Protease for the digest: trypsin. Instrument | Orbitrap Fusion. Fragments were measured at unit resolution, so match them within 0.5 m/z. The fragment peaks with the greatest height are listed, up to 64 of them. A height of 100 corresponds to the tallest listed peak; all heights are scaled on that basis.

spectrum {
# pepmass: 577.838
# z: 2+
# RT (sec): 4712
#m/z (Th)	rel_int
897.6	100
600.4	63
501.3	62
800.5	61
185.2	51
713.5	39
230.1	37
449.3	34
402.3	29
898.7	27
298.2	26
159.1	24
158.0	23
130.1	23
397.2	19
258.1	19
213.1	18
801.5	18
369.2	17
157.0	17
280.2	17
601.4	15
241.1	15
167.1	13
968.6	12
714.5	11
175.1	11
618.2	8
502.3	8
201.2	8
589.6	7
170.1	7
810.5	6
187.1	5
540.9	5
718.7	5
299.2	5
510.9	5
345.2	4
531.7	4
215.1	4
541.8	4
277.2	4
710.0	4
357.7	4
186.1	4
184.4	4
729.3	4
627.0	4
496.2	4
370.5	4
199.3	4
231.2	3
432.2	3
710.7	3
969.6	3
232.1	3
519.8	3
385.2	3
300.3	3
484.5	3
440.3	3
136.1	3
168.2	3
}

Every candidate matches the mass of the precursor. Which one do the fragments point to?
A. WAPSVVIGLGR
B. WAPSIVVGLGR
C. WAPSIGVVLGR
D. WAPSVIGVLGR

B, that is, WAPSIVVGLGR. Ion matches (b and y): 13 for A, 15 for B, 13 for C and 13 for D.

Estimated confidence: firm, 99%
Peak annotations:
y1-17: 158.0
y1: 175.1
y2-17: 215.1
a2: 230.1
y2: 232.1
b2-17: 241.1
b2: 258.1
y3: 345.2
y4-17: 385.2
y4: 402.3
y9^2: 449.3
y5: 501.3
y5 13C: 502.3
y6: 600.4
y6 13C: 601.4
y7: 713.5
y7 13C: 714.5
y8: 800.5
y8 13C: 801.5
b8: 810.5
y9: 897.6
y9 13C: 898.7
y10: 968.6
y10 13C: 969.6